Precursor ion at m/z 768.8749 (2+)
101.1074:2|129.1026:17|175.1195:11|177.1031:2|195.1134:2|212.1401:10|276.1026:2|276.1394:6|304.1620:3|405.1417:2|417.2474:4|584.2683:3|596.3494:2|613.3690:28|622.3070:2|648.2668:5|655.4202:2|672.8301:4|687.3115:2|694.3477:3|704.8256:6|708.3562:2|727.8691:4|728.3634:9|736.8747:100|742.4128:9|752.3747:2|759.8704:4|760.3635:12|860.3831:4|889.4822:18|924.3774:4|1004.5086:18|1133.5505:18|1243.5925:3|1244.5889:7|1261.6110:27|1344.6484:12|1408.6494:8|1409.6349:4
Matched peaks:
mz,ion
175.1195,y(1) +R
304.1620,y(2) +E
417.2474,y(3) +L
613.3690,y(5) +PV
742.4128,y(6) +E
889.4822,y(7) +F
1004.5086,y(8) +D
1133.5505,y(9) +E
1261.6110,y(10) +Q
1408.6494,y(11) +M[+15.9949]
704.8256,y(11)++
276.1394,b(2) +KM[+15.9949]
648.2668,b(5) +QED
924.3774,b(7) +FE
1243.5925,y(10)-H2O
1244.5889,y(10)-NH3
622.3070,y(10)-H2O++
1344.6484,y(11)-CH4SO
672.8301,y(11)-CH4SO++
212.1401,b(2)-CH4SO
584.2683,b(5)-CH4SO
860.3831,b(7)-CH4SO
101.1074,a(1)
736.8747,precursor-CH4SO++
759.8704,precursor-H2O++
760.3635,precursor-NH3++
276.1026,internal M[+15.9949]Q
Peptide call: KM[+15.9949]QEDFEPVLER
Match confidence: confident
Mods: oxidation on M2
Mass error: +4.1 ppm
Matched intensity: 86%
Measured neutral mass: 1535.735 Da

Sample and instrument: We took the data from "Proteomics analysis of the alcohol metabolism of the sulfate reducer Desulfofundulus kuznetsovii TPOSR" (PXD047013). The sample analysed here came from Desulfofundulus sp. TPOSR. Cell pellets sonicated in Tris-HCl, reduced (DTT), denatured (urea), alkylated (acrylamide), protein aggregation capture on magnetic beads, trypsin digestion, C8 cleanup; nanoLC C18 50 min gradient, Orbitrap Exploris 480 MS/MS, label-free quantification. Sample details: strain: TPOSR (DSM 110707); genome: GCF_011393055.1; material: cells; treatment: lactate (20 mM) as electron donor; time: mid-exponential phase. Proteolysis was carried out with trypsin. MS instrument: Orbitrap Exploris 480 | fragmentation: HCD.